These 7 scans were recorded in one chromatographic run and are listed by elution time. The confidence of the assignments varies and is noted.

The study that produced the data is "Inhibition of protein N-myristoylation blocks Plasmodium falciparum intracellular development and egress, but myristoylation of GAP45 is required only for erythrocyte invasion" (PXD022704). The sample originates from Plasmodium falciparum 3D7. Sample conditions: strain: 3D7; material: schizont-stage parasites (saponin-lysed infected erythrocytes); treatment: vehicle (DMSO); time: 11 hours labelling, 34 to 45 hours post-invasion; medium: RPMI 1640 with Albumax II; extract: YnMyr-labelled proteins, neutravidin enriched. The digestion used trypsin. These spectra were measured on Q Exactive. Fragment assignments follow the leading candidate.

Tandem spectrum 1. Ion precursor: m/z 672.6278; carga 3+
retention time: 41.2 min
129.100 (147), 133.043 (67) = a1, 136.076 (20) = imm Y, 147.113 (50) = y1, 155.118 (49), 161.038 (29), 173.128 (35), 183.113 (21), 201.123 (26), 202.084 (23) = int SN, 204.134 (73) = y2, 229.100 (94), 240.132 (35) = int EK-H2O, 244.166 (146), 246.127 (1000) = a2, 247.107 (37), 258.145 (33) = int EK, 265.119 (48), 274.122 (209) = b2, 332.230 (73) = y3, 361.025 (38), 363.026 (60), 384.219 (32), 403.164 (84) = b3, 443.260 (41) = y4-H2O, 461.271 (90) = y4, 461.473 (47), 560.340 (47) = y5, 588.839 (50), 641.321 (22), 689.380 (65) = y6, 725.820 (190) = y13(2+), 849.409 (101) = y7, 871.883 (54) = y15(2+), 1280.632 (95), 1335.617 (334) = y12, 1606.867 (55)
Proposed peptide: C(+57.02)IEYN(+0.98)GSNDLC(+57.02)EVEKGK
Reliability: 85%
Elemental formula: C82H130N22O33S2; Precursor error: +0.2 ppm; Organism: Plasmodium falciparum; Observed mass: 2014.862 Da

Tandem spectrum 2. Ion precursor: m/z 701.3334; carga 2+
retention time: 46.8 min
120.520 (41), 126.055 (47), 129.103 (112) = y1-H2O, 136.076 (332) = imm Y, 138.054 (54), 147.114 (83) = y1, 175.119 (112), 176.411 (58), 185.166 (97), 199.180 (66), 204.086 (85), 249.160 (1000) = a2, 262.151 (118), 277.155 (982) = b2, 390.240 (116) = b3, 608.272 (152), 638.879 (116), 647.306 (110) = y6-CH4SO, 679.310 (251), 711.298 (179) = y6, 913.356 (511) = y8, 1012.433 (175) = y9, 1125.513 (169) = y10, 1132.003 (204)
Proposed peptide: YILVSN(+0.98)SSM(+15.99)DQK
Reliability: 80%
Observed mass: 1400.652 Da

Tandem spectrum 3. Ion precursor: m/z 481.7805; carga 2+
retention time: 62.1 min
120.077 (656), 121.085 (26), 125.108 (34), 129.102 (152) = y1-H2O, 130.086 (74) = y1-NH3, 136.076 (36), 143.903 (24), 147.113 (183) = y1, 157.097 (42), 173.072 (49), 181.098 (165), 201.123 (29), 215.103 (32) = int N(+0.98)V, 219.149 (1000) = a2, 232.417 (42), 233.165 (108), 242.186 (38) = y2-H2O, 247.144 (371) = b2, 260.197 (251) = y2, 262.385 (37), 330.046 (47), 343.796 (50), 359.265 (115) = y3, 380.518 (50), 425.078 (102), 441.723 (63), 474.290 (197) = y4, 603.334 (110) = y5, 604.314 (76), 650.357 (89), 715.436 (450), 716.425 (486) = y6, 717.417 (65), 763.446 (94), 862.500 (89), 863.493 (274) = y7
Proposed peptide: VFLEN(+0.98)VIK
Reliability: 99%
Elemental formula: C46H75N9O13; Precursor error: -2.1 ppm; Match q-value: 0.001; Organism: Plasmodium falciparum; Observed mass: 961.546 Da

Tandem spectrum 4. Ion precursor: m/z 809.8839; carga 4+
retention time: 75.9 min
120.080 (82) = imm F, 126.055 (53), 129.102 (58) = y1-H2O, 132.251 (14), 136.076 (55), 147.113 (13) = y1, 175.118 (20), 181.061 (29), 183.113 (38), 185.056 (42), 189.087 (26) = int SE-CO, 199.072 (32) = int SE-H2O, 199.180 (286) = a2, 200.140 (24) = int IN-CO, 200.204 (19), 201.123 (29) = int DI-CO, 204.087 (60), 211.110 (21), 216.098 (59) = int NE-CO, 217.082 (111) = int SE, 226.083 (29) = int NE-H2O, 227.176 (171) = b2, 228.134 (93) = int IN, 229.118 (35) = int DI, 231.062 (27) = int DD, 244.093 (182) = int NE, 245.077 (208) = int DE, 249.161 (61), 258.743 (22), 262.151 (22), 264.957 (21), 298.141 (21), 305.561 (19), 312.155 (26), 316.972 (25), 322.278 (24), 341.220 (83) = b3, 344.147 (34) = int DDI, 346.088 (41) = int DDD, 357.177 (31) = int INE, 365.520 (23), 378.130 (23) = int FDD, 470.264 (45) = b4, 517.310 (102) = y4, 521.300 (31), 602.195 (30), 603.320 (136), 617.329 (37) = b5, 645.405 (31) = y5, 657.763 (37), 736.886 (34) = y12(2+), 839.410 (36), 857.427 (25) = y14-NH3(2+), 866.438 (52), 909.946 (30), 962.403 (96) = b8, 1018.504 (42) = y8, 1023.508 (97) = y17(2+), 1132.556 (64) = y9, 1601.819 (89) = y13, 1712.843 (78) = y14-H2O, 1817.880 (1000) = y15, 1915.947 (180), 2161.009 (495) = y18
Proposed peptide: IINEFDDDIDEVSEENLLNDEEKKQNK isolated at M+1
Reliability: 99%
Elemental formula: C136H215N35O56; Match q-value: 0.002; Organism: Plasmodium falciparum; Observed mass: 3235.506 Da (M+1 peak)

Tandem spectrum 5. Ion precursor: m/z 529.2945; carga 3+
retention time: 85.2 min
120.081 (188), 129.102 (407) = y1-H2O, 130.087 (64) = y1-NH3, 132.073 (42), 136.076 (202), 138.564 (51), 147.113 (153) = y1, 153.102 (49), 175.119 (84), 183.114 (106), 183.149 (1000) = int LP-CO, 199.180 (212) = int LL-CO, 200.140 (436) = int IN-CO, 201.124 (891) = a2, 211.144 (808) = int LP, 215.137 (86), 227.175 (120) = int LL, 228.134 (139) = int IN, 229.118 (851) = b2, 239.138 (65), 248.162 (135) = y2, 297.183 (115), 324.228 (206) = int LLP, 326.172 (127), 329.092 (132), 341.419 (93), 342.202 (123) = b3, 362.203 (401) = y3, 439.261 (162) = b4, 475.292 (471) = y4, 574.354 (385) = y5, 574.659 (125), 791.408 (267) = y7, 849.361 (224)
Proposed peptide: DLLPLIEGC(+57.02)VINTK isolated at M+1
Reliability: 99%
Elemental formula: C70H121N17O22S; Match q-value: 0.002; Organism: Plasmodium falciparum; Observed mass: 1584.862 Da (M+1 peak)

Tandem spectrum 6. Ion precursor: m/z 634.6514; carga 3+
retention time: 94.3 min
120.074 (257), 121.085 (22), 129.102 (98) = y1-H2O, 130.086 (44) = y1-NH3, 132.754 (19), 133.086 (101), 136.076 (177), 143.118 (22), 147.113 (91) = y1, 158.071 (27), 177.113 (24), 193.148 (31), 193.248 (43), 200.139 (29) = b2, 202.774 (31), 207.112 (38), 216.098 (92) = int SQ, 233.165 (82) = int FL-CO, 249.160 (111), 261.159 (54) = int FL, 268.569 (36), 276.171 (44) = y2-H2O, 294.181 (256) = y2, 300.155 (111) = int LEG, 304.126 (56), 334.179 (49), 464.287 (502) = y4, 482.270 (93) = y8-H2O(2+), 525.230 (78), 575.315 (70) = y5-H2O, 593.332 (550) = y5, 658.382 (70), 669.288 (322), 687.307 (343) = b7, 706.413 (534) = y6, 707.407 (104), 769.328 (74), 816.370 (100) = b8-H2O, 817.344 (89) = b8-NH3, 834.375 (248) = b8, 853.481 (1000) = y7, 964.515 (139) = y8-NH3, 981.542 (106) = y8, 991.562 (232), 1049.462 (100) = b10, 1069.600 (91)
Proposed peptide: KANNN(+0.98)GSFSQFLEGLFK
Reliability: 70%
Alternatives: KANN(+0.98)NGSFSQFLEGLFK, probability 15%; KAN(+0.98)NNGSFSQFLEGLFK, probability 15%
Organism: Plasmodium falciparum; Observed mass: 1900.932 Da

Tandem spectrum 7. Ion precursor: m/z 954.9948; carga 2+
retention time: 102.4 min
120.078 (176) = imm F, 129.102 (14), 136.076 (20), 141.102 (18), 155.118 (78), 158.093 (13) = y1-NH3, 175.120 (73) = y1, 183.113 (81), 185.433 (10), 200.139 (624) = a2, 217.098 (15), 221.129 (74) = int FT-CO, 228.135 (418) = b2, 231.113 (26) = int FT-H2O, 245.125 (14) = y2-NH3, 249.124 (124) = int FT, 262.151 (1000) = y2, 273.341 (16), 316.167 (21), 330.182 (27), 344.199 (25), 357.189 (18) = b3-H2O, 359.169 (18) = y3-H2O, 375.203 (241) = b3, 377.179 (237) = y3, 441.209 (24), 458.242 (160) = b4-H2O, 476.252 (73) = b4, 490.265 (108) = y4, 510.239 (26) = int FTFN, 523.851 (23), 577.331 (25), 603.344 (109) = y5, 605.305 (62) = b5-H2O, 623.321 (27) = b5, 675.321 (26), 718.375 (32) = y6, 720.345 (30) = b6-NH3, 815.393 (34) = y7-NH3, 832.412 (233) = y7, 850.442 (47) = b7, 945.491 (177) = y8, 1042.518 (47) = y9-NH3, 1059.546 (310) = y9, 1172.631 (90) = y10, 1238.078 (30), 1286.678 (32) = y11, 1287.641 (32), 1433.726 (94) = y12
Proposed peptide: NIFTFNLNLNDILN(+0.98)SR
Reliability: 50%
Alternatives: NIFTFNLNLNDIIN(+0.98)SR, probability 50%
Observed mass: 1907.975 Da